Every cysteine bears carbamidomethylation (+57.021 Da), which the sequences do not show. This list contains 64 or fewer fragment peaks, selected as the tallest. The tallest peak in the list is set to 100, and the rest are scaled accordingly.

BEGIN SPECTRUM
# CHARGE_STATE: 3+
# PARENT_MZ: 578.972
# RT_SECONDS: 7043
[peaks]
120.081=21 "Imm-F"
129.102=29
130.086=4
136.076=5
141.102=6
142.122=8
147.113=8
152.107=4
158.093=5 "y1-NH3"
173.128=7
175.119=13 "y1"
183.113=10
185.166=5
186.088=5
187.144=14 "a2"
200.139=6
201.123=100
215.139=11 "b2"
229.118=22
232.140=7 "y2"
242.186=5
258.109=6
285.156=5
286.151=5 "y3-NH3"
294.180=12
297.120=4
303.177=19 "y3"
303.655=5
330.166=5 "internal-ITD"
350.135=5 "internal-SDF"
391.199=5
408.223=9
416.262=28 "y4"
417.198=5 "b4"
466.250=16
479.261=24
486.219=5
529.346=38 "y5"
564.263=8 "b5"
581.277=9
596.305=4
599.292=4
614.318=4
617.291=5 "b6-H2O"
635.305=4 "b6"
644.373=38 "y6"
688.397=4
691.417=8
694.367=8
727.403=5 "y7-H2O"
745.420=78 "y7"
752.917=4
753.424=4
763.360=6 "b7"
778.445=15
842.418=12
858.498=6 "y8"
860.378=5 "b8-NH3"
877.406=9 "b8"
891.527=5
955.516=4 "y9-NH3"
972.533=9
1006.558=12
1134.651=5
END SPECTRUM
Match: LTSDFAQNITDILAGR (99%)
Calculated monoisotopic mass: 1733.8948 Da
Share of listed intensity explained: 45%
Bond coverage: 13 of 15
Measured neutral mass: 1733.894 Da
Residues whose order the peaks leave open: L1-T2, S3-D4
Likely interfering peptide: DLEGALKDISLVANFK (3+), giving 147.11 (y1), 229.12 (b2), 294.18 (y2), 408.22 (y3), 479.26 (y4), 486.22 (b5), 691.42 (y6), 778.45 (y7), 891.53 (y8), 1006.56 (y9), 1134.65 (y10)

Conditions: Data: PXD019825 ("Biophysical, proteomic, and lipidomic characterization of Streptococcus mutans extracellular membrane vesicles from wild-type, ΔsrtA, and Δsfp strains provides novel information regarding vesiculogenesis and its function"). The sample comes from Streptococcus mutans serotype C. Conditions of this sample: material: cytoplasmic membrane; medium: Terleckyj defined medium; genotype: wild type. Protein digestion was performed with trypsin. Data were collected on Q Exactive HF.